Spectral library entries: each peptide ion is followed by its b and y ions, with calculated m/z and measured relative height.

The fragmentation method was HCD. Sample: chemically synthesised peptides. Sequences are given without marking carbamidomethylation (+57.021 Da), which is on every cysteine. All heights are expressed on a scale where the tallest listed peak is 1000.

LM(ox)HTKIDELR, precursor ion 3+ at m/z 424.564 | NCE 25
- 175.119   47 (y1)
- 261.127   98 (b2)
- 288.203   200 (y2)
- 314.168   74 (b5++)
- 323.182   56 (y5++)
- 370.710   67 (b6++)
- 417.246   152 (y3)
- 428.223   69 (b7++)
- 437.753   161 (y7++)
- 492.745   15 (b8++)
- 499.233   34 (b4)
- 506.283   1000 (y8++)
- 532.273   372 (y4)
- 579.800   456 (y9++)
- 627.328   74 (b5)
- 645.357   201 (y5)
- 773.452   125 (y6)
- 874.499   106 (y7)

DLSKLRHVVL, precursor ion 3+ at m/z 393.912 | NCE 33
- 132.102   1000 (y1)
- 229.118   301 (b2)
- 231.170   273 (y2)
- 316.150   42 (b3)
- 357.219   83 (b6++)
- 368.745   42 (y6++)
- 425.748   916 (b7++)
- 432.793   31 (y7++)
- 444.245   34 (b4)
- 475.283   761 (b8++)
- 476.309   268 (y8++)
- 524.817   103 (b9++)
- 532.851   19 (y9++)
- 557.329   18 (b5)
- 623.399   79 (y5)
- 713.430   99 (b6)
- 736.483   71 (y6)
- 850.489   163 (b7)
- 864.578   7 (y7)
- 949.558   34 (b8)
- 951.610   5 (y8)

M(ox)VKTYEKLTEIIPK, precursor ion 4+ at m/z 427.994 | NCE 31
- 122.586   23 (y2++)
- 147.113   223 (y1)
- 179.128   15 (y3++)
- 235.670   16 (y4++)
- 244.166   1000 (y2)
- 247.111   36 (b2)
- 350.716   10 (y6++)
- 357.250   202 (y3)
- 375.206   17 (b3)
- 448.731   9 (b7++)
- 470.334   71 (y4)
- 476.254   21 (b4)
- 488.289   11 (y12+++)
- 505.273   32 (b8++)
- 521.312   8 (y13+++)
- 535.826   20 (y9++)
- 555.797   34 (b9++)
- 599.376   19 (y5)
- 617.358   18 (y10++)
- 620.318   114 (b10++)
- 639.317   19 (b5)
- 676.860   36 (b11++)
- 700.424   22 (y6)
- 768.360   44 (b6)
- 813.508   15 (y7)
- 896.455   17 (b7)
- 1009.539   15 (b8)

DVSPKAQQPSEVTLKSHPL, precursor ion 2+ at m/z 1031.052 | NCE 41
- 215.103   342 (b2)
- 229.155   1000 (y2)
- 302.135   213 (b3)
- 366.214   285 (y3)
- 399.187   94 (b4)
- 453.246   93 (y4)
- 527.282   36 (b5)
- 581.341   198 (y5)
- 598.320   267 (b6)
- 694.425   50 (y6)
- 726.378   113 (b7)
- 795.472   80 (y7)
- 854.437   124 (b8)
- 965.505   36 (b18++)
- 1110.615   22 (y10)
- 1207.668   131 (y11)

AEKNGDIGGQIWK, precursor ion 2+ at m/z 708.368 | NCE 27
- 147.113   293 (y1)
- 201.087   70 (b2)
- 329.182   103 (b3)
- 333.192   341 (y2)
- 443.225   143 (b4)
- 446.276   62 (y3)
- 608.328   1000 (y11++)
- 615.273   197 (b6)
- 672.849   117 (y12++)
- 688.378   435 (y6)
- 728.357   109 (b7)
- 801.462   268 (y7)
- 916.489   97 (y8)
- 973.510   341 (y9)
- 1083.543   131 (b11)
- 1087.553   608 (y10)
- 1215.648   95 (y11)
- 1269.622   89 (b12)

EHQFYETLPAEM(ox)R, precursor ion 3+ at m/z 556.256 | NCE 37
- 175.119   114 (y1)
- 267.109   323 (b2)
- 310.147   530 (y5++)
- 322.154   139 (y2)
- 353.153   8 (b5++)
- 366.689   9 (y6++)
- 395.167   516 (b3)
- 417.674   11 (b6++)
- 451.197   119 (y3)
- 468.198   9 (b7++)
- 522.234   280 (y4)
- 542.236   319 (b4)
- 619.287   1000 (y5)
- 705.299   195 (b5)
- 732.371   24 (y6)
- 833.419   26 (y7)
- 834.342   133 (b6)
- 935.389   88 (b7)
- 1048.473   6 (b8)

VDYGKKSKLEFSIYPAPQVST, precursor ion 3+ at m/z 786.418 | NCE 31
- 120.066   120 (y1)
- 207.098   311 (y2)
- 215.103   58 (b2)
- 306.166   32 (y3)
- 378.166   24 (b3)
- 434.225   19 (y4)
- 435.187   17 (b4)
- 531.277   233 (y5)
- 563.282   25 (b5)
- 574.819   18 (b10++)
- 602.314   18 (y6)
- 648.353   41 (b11++)
- 691.377   19 (b6)
- 691.869   59 (b12++)
- 699.367   66 (y7)
- 748.411   203 (b13++)
- 778.409   36 (b7)
- 829.943   568 (b14++)
- 862.430   24 (y8)
- 878.469   107 (b15++)
- 906.504   30 (b8)
- 913.988   1000 (b16++)
- 962.514   34 (b17++)
- 1026.544   311 (b18++)
- 1076.078   76 (b19++)
- 1148.631   19 (b10)
- 1295.699   20 (b11)
- 1495.816   41 (b13)
- 1658.879   66 (b14)

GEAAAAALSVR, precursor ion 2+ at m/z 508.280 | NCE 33
- 175.119   96 (y1)
- 187.071   713 (b2)
- 258.108   705 (b3)
- 273.174   6 (y5++)
- 274.187   44 (y2)
- 308.692   10 (y6++)
- 329.146   192 (b4)
- 361.219   186 (y3)
- 379.730   3 (y8++)
- 400.183   73 (b5)
- 471.220   46 (b6)
- 474.303   271 (y4)
- 542.257   17 (b7)
- 545.341   586 (y5)
- 616.378   905 (y6)
- 655.341   2 (b8)
- 687.415   1000 (y7)
- 758.452   482 (y8)
- 829.489   363 (y9)